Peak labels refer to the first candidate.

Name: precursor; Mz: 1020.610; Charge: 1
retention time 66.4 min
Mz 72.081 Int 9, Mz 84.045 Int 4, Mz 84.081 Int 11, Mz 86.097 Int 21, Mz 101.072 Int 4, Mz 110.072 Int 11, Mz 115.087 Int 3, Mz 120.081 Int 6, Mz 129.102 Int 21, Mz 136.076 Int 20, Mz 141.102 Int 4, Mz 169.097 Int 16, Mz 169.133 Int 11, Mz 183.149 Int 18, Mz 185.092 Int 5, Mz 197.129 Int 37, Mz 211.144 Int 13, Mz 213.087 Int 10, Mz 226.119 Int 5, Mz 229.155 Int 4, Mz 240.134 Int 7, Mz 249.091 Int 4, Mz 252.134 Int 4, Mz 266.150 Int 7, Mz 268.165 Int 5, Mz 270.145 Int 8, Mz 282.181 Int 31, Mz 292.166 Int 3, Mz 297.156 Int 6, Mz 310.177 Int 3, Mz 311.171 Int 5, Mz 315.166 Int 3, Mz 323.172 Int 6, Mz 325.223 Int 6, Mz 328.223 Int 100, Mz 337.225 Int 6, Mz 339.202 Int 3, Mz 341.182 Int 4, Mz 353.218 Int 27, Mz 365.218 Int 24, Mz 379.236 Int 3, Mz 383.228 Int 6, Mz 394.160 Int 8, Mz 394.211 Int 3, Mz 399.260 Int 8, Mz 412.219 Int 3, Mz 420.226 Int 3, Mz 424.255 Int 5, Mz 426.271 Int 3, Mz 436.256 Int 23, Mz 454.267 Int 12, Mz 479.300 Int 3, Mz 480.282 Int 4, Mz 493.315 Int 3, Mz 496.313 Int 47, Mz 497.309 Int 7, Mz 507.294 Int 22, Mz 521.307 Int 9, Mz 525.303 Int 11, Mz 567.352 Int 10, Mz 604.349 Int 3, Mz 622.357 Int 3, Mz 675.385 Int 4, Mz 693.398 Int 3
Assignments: imm. V (72.08), imm. L/I (86.10), internal AP-28 (141.10), internal AP (169.10), internal PV-28 (169.13), internal PI-28 (183.15), internal PV (197.13), internal PI (211.14), internal AAP (240.13), internal PAP (266.15), internal APV (268.17), b3 (270.15), internal API (282.18), internal AAPA (311.17), y3 (328.22), internal APIA (353.22), internal PAPV (365.22), b4 (383.23), y4 (399.26), a5 (426.27), b5-18 (436.26), b5 (454.27), y5 (496.31), a6 (497.31), b6-18 (507.29), internal PIAAPA (521.31), b6 (525.30), y6 (567.35), b7-18 (604.35), b7 (622.36), b8-18 (675.39), b8 (693.40)
Matches:
  TAPIAAPAPVL (confidence 99%)
Molecular formula: C48H81N11O13
Observed mass: 1019.603 Da

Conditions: The origin of the sample is Hermetia illucens. The sample: material: whole larvae; time: fifth-instar larvae, 24 h after challenge; treatment: untreated control; extract: 8 M urea lysate, ultrafiltration filtrate (peptides). The peptides under study were measured in the absence of a protease digestion step. The mass spectrometer used was Q Exactive HF-X, with HCD as the fragmentation method.